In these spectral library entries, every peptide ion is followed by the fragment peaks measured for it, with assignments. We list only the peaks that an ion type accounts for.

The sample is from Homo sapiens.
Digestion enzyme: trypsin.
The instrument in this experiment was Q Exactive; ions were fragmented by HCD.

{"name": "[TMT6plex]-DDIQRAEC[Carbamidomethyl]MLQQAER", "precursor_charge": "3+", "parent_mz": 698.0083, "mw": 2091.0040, "mz_values": [133.043, 158.093, 175.119, 201.087, 230.170, 287.136, 304.162, 345.197, 358.172, 375.199, 429.238, 460.224, 486.231, 503.258, 529.278, 573.308, 609.293, 613.305, 614.291, 631.316, 674.813, 692.333, 701.369, 731.354, 744.400, 795.385, 816.901, 840.440, 859.415, 874.415, 875.441, 894.936, 911.479, 1035.472, 1040.524, 1164.518, 1235.550], "intensity_values": [15, 18, 89, 11, 45, 7, 8, 23, 7, 14, 26, 100, 9, 15, 19, 40, 41, 7, 12, 24, 45, 11, 18, 37, 33, 43, 68, 21, 26, 32, 22, 10, 11, 39, 13, 18, 36], "ion": ["Imm-C(cam)", "y1-17", "y1", "int. AE", "tag ion", "y2-17", "y2", "b1", "y3-17", "y3", "b5^2", "b2", "y4-17", "y4", "b7^2", "b3", "b8^2", "y5-18", "y5-17", "y5", "b9^2", "precursor-17^3", "b4", "b10^2", "y6", "b11^2", "y13^2", "b5-17", "b12^2", "y14^2", "y7", "b13^2", "b6-17", "y8", "b7-17", "y9", "y10"]}
Match confidence: 0.99